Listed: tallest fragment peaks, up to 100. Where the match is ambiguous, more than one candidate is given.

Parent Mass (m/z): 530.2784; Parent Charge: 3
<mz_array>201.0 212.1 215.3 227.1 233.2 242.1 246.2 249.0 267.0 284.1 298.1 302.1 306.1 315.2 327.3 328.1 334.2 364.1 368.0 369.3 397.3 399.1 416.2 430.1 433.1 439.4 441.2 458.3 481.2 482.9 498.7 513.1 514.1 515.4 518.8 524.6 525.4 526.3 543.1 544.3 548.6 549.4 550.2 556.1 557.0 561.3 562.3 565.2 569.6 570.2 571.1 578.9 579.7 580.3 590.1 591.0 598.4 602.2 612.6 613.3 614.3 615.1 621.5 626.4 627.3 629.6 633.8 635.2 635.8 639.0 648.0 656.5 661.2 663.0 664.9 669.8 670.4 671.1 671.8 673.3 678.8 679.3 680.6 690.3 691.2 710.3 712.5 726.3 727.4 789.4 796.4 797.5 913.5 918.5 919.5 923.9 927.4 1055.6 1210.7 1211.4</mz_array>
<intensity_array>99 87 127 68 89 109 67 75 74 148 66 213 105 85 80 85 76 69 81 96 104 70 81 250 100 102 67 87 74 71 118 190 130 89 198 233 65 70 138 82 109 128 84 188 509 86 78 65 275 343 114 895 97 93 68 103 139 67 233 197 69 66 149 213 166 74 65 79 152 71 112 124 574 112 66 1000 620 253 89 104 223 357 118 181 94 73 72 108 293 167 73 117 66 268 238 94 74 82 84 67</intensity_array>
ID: KGEDLFVEHTISLT
Posterior probability: 50%
Other possibilities: KGEDLFVEHTLSLT (50%)
The sequence fits with Ile and with Leu.
Neutral mass: 1587.813 Da
Fragment annotation, taking the likeliest candidate: 669.8 [b12-H2O^2]; 578.9 [b10^2]; 679.3 [b12^2]; 570.2 [b10-H2O^2 or b10-NH3^2]; 918.5 [b8]; 430.1 [b4]; 524.6 [p-H2O^3]; 302.1 [y3-H2O]; 626.4 [b11-H2O^2]; 690.3 [b6]; 789.4 [b7]; 635.8 [b11^2]; 673.3 [b6-NH3]; 433.1 [y4]; 691.2 [b6 M+1]; 580.3 [y10^2]; 233.2 [y2]; 315.2 [b3]; 1055.6 [b9]; 526.3 [b5-NH3]; 441.2 [y8-H2O^2]; 298.1 [b3-NH3]

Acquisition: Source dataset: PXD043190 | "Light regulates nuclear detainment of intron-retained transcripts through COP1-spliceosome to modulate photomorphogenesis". Species: Arabidopsis thaliana. Proteolysis was carried out with trypsin. MS instrument: Orbitrap Fusion | fragmentation: HCD. Fragment masses are of low resolution, good to about 0.5 m/z.